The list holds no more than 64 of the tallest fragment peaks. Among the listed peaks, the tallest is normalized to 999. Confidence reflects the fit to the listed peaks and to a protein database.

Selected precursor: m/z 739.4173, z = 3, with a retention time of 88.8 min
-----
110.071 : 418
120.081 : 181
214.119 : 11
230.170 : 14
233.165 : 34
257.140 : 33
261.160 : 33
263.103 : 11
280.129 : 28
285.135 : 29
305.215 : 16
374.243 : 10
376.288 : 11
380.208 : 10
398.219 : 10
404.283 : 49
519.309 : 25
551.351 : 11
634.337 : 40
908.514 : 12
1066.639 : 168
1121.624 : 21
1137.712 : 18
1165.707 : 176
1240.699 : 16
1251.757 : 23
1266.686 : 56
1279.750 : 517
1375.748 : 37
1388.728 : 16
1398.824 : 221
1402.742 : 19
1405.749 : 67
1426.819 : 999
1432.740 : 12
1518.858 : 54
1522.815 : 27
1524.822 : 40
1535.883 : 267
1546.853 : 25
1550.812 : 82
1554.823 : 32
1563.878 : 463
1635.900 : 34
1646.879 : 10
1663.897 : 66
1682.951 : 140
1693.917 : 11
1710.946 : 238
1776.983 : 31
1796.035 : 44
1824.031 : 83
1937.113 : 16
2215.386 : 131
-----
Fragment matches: 280.129 y2 +FN, 404.283 b1 +[TMTpro]-V, 519.309 b2 +D, 634.337 b3 +D, 1066.639 b4 +K[TMTpro], 1165.707 b5 +V, 1279.750 b6 +N, 1426.819 b7 +F, 1563.878 b8 +H, 1710.946 b9 +F, 1824.031 b10 +I, 1937.113 b11 +L, 263.103 y2-NH3, 1546.853 b8-NH3, 1693.917 b9-NH3, 376.288 a1, 1137.712 a5, 1251.757 a6, 1398.824 a7, 1535.883 a8, 1682.951 a9, 1796.035 a10, 214.119 int VN, 233.165 int FI-CO, 257.140 int FH-CO, 261.160 int FI, 285.135 int FH, 374.243 int FIL, 398.219 int HFI, 110.071 immonium H, 120.081 immonium F, 305.215 tag ion
Shortlist:
1) [TMTpro]-VDDK[TMTpro]VNFHFILFN (prob. 0.99)
Modified residues: a TMTpro tag on the N-terminus and a TMTpro tag on K4 | Formula: C93[13C]14H160N20[15N]4O26 | Calculated mass: 2215.2287 Da | Precursor mass error: +0.6 ppm | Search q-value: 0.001 | Protein: Ubiquitin carboxyl-terminal hydrolase isozyme L1 (Uchl1, Q00981) | Residues: 154-166 | Organism: Rattus norvegicus | Neutral mass: 2215.230 Da | Specificity: one end was not made by the enzyme

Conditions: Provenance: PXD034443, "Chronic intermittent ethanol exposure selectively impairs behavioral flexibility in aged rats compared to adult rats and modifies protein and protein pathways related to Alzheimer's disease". Sample organism: Rattus norvegicus. Recorded for this sample: material: hippocampus; time: aged (70 weeks old at start); tmt mix: ethanol gavage and water gavage rats; fraction: 13. Enzyme: trypsin. Measurements were performed with Q Exactive HF as the instrument.